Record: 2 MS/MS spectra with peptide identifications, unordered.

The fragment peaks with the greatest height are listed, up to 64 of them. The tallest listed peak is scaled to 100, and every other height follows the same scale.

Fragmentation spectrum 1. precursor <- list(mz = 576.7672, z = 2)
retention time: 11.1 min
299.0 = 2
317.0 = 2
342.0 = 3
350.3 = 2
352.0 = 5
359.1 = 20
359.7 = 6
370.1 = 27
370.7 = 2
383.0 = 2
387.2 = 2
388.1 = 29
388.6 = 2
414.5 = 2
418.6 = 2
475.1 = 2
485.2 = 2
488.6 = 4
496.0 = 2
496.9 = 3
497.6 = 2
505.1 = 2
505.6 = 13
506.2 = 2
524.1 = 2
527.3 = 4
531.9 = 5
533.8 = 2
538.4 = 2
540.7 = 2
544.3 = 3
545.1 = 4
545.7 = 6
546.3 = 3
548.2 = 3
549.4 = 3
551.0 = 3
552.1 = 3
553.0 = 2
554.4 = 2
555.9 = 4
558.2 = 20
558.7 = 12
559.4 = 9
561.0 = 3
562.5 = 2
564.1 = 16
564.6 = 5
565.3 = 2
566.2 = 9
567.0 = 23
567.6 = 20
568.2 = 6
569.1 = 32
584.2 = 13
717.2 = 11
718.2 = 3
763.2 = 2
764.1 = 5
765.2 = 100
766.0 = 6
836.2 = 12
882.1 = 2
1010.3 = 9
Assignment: GTSAAPVPSDNH (confidence 99%)
Matched peaks: b4-H2O 299.0; b4 317.0; b5-H2O 370.1; b5 388.1; y8(2+) 418.6; b6 485.2; y11(2+) 548.2; y5-NH3 552.1; b7-H2O 566.2; parent-H2O(2+) 567.6; y5 569.1; b7 584.2; y7 765.2; y7 isotope 766.0; y8 836.2

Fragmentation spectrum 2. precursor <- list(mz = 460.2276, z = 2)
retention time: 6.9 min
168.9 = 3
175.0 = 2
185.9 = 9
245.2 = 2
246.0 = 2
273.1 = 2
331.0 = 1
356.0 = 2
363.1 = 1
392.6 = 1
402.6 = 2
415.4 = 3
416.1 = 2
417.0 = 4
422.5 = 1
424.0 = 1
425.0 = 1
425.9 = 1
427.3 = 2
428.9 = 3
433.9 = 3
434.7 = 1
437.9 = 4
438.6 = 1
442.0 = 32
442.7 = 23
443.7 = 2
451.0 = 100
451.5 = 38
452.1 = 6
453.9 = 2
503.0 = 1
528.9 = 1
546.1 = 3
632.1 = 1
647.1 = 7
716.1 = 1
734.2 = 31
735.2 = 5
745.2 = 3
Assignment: GQSTEELR (confidence 99%)
Matched peaks: b2-NH3 168.9; b2 185.9; y3 417.0; parent-H2O(2+) 451.0; y4 546.1; y5 647.1; y6 734.2; y6 isotope 735.2; b7 745.2

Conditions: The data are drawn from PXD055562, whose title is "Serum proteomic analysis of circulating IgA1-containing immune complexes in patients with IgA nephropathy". Sample from Homo sapiens. Proteolytic enzyme: trypsin. Acquisition instrument: LTQ Orbitrap Velos. MS2 resolution: low (0.5 m/z tolerance).